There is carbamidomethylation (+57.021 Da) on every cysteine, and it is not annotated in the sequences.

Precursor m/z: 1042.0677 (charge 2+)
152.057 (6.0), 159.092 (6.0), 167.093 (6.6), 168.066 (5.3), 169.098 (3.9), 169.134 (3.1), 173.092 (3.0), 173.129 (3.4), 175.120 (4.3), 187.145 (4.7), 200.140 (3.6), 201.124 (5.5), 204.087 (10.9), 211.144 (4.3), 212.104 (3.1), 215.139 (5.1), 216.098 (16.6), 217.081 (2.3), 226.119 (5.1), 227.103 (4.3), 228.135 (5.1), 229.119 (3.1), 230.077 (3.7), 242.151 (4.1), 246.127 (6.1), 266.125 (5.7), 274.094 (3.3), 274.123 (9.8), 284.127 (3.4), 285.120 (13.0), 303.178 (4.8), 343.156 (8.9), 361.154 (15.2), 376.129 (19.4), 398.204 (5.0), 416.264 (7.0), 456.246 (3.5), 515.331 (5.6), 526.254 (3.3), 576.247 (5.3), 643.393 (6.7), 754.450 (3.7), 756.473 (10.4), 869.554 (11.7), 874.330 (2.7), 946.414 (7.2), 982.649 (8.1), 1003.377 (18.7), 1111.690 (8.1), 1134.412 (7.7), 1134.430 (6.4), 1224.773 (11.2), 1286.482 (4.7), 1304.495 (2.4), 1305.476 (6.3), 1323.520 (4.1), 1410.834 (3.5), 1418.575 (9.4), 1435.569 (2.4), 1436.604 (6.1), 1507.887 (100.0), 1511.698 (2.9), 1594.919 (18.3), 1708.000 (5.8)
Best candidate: SQCLSPGELEIILQVIQR (99%)
Modifications: only the fixed ones; Molecular formula: C90H155N25O29S; Theoretical neutral mass: 2082.1143 Da; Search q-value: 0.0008; From protein: Rab effector Noc2 (Rph3al, Q768S4); Position in protein: 44-61; Order not fixed by the main ion series: S1-Q2, G7-E8
Annotated peaks: {"173.129": "internal-LS-CO", "175.120": "y(1)", "200.140": "internal-QV-CO", "201.124": "internal-LS", "216.098": "b(2)", "228.135": "internal-QV", "242.151": "internal-LQ", "246.127": "internal-CL-CO", "274.123": "internal-CL", "284.127": "internal-PGE", "303.178": "y(2)", "361.154": "internal-CLS", "376.129": "b(3)", "416.264": "y(3)", "515.331": "y(4)", "526.254": "internal-PGELE", "576.247": "b(5)", "643.393": "y(5)", "754.450": "y(13)(2+)", "756.473": "y(6)", "869.554": "y(7)", "982.649": "y(8)", "1111.690": "y(9)", "1224.773": "y(10)", "1410.834": "y(12)", "1507.887": "y(13)", "1594.919": "y(14)", "1708.000": "y(15)"}

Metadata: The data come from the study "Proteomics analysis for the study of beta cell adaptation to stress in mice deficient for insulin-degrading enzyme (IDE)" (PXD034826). The sample is from Mus musculus. Sample conditions: strain: NOD; material: pancreatic islets. Protein digestion was performed with trypsin. Measured on timsTOF. Fragment m/z values are singly charged equivalents where a charge could be assigned, and as recorded otherwise.